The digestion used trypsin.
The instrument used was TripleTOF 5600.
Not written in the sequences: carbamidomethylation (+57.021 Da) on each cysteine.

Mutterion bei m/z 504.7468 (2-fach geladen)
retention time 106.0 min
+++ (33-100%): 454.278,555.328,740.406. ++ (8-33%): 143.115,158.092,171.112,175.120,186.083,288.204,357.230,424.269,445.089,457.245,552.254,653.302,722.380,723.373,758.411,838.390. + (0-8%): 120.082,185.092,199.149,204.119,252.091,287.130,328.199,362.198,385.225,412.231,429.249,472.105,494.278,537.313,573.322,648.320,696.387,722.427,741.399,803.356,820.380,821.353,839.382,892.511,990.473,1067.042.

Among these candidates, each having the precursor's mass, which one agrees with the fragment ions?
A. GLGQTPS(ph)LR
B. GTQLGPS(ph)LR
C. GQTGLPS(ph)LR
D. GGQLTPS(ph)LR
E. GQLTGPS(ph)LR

A, GLGQTPS(ph)LR. In terms of matched b and y ions, the counts are 7 for A, 5 for B, 5 for C, 5 for D and 4 for E.

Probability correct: 99%
Peak labels: y1-NH3 = 158.09 | b2 = 171.11 | y1 = 175.12 | y2 = 288.20 | y3-H3PO4 = 357.23 | a5 = 429.25 | y4-H3PO4 = 454.28 | b5 = 457.25 | y4 = 552.25 | y5-H3PO4 = 555.33 | y5 = 653.30 | y7-H3PO4 = 740.41 | y7-H2O = 820.38 | y7-NH3 = 821.35 | y7 = 838.39